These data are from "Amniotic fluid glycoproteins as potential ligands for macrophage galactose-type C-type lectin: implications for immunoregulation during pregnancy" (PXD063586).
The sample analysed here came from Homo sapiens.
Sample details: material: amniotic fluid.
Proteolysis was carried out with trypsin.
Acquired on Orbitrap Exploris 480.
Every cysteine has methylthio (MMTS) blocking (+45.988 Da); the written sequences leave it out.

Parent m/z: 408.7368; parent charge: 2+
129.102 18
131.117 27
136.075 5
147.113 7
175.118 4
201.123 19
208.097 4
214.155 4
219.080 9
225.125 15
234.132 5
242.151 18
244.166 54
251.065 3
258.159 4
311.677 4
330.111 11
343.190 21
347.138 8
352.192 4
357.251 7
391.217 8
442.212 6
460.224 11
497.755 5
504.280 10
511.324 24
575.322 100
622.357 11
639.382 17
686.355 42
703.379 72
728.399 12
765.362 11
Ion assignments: 147.113 y1 +K | 244.166 y2 +P | 357.251 y3 +I | 504.280 y4 +M(+15.99) | 575.322 y5 +A | 703.379 y6 +Q | 352.192 y6^2+ | 242.151 b2 +IQ | 460.224 b4 +AM(+15.99) | 129.102 y1-18 | 511.324 y5-64 | 639.382 y6-64 | 686.355 y6-17 | 225.125 b2-17 | 442.212 b4-18 | 214.155 a2 | 219.080 int. AM(+15.99) | 347.138 int. QAM(+15.99)
Peptide candidates:
* IQAM(+15.99)IPK, almost certain
PTMs: oxidation on M4 | Mass error: +1.9 ppm | Intensity explained: 74% | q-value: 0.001 | Protein match: Pulmonary surfactant-associated protein B (SFTPB, P07988) | Protein positions: 218-224 | Taxon: Homo sapiens | Measured neutral mass: 815.459 Da